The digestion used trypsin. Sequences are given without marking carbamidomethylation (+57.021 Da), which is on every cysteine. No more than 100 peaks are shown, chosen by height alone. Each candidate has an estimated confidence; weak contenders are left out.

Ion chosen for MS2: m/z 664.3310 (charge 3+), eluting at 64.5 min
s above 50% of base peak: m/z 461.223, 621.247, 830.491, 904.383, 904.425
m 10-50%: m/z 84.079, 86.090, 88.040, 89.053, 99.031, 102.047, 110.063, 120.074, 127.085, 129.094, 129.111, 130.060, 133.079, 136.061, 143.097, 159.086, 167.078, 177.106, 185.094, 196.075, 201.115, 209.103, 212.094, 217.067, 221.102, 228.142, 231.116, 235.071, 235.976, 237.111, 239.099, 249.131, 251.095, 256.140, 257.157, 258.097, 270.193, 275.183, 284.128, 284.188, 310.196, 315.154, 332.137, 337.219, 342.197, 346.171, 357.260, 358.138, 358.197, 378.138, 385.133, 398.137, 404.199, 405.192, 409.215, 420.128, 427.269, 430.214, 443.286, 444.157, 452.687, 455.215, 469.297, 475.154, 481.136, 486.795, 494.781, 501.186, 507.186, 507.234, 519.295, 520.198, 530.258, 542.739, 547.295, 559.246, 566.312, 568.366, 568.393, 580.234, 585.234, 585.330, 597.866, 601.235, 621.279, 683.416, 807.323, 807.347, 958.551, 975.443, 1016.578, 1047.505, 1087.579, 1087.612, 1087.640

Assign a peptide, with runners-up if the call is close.
1. KGVALVDFWAPWCGPCK - 0.99

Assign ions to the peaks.
* 404.20 = y3
* 461.22 = y4
* 231.12 = y4(2+)
* 621.25 = y5
* 807.32 = y6
* 904.38 = y7
* 452.69 = y7(2+)
* 143.10 = b3(2+)
* 568.39 = b6
* 683.42 = b7
* 830.49 = b8
* 1016.58 = b9
* 1087.58 = b10
* 405.19 = int. FWA
* 88.04 = imm. D

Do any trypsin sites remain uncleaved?
1, located after K1.

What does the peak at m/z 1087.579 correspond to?
Identity of m/z 1087.579: b10 - the first 10 residues (KGVALVDFWA), charge 1+.

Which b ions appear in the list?
b3, b6, b7, b8, b9 and b10.

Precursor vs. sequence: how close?
Theoretical m/z = 664.3271, thus error = +5.9 ppm.